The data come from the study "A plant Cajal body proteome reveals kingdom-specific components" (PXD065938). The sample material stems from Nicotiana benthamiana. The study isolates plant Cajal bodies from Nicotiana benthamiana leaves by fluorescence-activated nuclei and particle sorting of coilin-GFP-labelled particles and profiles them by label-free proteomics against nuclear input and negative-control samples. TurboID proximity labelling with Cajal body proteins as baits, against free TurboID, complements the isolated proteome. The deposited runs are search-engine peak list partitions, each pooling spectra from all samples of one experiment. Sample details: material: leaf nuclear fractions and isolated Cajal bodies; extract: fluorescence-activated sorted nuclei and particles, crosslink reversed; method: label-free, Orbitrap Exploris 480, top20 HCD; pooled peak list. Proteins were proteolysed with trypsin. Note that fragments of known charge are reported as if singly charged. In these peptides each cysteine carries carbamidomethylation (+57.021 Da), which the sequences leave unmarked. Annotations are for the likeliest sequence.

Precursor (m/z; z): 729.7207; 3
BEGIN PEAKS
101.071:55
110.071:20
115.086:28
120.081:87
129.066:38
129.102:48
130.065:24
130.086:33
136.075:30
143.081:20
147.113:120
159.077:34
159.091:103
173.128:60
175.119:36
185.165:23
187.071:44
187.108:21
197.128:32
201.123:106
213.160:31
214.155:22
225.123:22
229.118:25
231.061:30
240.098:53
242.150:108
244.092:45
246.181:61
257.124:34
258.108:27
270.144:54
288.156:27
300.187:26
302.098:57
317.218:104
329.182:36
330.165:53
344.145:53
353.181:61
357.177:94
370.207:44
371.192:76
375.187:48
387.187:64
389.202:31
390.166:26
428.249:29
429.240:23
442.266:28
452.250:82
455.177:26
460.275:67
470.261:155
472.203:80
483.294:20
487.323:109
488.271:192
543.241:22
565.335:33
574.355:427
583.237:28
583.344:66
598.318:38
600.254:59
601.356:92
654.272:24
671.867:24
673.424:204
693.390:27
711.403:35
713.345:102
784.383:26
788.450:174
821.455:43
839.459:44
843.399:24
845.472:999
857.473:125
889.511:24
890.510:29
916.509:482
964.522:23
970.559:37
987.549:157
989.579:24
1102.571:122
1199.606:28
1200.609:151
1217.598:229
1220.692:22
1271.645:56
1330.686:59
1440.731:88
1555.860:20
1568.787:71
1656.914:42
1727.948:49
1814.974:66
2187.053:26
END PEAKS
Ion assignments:
m/z 101.071: immonium Q
m/z 115.086: int. AA-CO
m/z 129.066: int. AG
m/z 129.102: y(1)-H2O
m/z 130.086: y(1)-NH3
m/z 143.081: int. AA
m/z 147.113: y(1)
m/z 159.077: int. DA-CO
m/z 173.128: a(2)
m/z 185.165: int. VL-CO
m/z 187.071: int. DA
m/z 187.108: int. VS
m/z 201.123: b(2)
m/z 213.160: int. VL
m/z 214.155: int. LQ-CO
m/z 229.118: int. LD
m/z 231.061: int. DD
m/z 242.150: int. LQ
m/z 244.092: int. AGD
m/z 246.181: y(2)
m/z 257.124: int. QQ
m/z 258.108: int. DAA
m/z 270.144: b(3)-H2O
m/z 288.156: b(3)
m/z 302.098: int. DDA
m/z 317.218: y(3)
m/z 329.182: int. SGLA
m/z 344.145: int. LDD
m/z 357.177: int. QLD
m/z 370.207: int. LQQ
m/z 371.192: b(4)-H2O
m/z 375.187: int. SSTV
m/z 389.202: b(4)
m/z 442.266: int. TVLQ
m/z 460.275: a(5)
m/z 470.261: b(5)-H2O
m/z 472.203: int. QLDD
m/z 483.294: int. LQQL
m/z 487.323: y(5)
m/z 488.271: b(5)
m/z 574.355: y(6)
m/z 583.344: b(6)-H2O
m/z 601.356: b(6)
m/z 673.424: y(7)
m/z 711.403: b(7)-H2O
m/z 788.450: y(8)
m/z 839.459: b(8)-H2O
m/z 845.472: y(9)
m/z 857.473: b(8)
m/z 916.509: y(10)
m/z 970.559: b(9)
m/z 987.549: y(11)
m/z 1102.571: y(12)
m/z 1200.609: b(11)
m/z 1217.598: y(13)
m/z 1271.645: b(12)
m/z 1330.686: y(14)
m/z 1440.731: y(15)-H2O
m/z 1568.787: y(16)-H2O
First choice: LSSTVLQQLDDAAGDVSGLAVK (prob. 99%)
PTMs: none | Mass error: -1.3 ppm | Share of listed intensity explained: 79% | Precursor neutral mass: 2186.140 Da